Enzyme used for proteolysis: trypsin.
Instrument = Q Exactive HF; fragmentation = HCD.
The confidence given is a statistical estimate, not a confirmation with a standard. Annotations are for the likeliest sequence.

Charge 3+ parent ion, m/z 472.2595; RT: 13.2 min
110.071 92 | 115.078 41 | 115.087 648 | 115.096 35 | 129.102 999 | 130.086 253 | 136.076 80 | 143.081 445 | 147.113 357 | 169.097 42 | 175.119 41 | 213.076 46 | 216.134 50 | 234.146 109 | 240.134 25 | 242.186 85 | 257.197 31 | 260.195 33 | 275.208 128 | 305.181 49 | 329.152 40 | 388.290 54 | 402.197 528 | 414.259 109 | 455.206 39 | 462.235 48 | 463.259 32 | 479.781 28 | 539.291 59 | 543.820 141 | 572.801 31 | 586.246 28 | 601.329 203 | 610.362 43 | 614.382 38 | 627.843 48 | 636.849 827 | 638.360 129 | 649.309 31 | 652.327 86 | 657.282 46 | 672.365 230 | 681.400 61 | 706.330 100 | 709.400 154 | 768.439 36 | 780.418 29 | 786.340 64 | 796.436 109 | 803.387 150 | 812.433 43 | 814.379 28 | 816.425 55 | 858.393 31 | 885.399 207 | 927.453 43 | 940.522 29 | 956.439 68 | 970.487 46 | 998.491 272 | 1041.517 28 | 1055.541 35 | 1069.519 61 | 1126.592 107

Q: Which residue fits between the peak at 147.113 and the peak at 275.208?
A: The gap comes to 128.095. The residue that fits is lysine (K), residue mass 128.095.

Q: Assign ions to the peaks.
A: 115.09 = a2, 129.10 = y1-H2O, 130.09 = y1-NH3, 143.08 = b2, 147.11 = y1, 242.19 = internal LK, 257.20 = y2-H2O, 275.21 = y2, 329.15 = b4, 388.29 = y3, 479.78 = y8 2+, 543.82 = y9 2+, 601.33 = y10 2+, 627.84 = y11-H2O 2+, 636.85 = y11 2+, 672.37 = y12 2+

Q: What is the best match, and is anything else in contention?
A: AAADQDREAVLKK (very high)
Probable co-eluting peptide: AAPGYHMAK, charge 2, m/z 473.23; its peaks: 240.13 = b3, 649.31 = y5, 706.33 = y6, 803.39 = y7